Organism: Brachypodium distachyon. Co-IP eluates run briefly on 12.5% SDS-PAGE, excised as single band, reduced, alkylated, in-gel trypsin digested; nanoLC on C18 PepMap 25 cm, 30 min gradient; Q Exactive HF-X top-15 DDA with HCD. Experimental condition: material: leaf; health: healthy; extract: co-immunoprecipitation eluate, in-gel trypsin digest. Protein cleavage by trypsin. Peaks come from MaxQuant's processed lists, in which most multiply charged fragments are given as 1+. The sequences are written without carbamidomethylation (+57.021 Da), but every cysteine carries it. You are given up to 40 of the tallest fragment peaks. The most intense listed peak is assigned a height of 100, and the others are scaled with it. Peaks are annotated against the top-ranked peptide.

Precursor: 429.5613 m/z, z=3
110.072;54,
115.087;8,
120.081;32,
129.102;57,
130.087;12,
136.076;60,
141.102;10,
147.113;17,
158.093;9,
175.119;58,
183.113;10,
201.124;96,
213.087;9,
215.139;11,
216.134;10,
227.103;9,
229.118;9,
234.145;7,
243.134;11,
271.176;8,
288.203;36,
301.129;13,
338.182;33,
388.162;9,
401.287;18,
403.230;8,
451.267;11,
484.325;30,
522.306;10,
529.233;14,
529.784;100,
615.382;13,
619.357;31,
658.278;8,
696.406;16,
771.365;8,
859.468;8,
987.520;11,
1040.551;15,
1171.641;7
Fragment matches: y1-NH3 (158.093); y1 (175.119); a2 (201.124); int EI-CO (215.139); b2 (229.118); int EI (243.134); y2-NH3 (271.176); y2 (288.203); y3 (401.287); y9^2 (529.784); y8 (987.520); y9-H2O (1040.551); y10 (1171.641)
Hits:
- DLAREGN(deam)EIIR (prob. 0.90)
Molecular formula: C53H91N17O20
Monoisotopic mass: 1285.6626 Da
Precursor mass error: -0.4 ppm
Intensity explained: 43%
Bond coverage: 6 of 10
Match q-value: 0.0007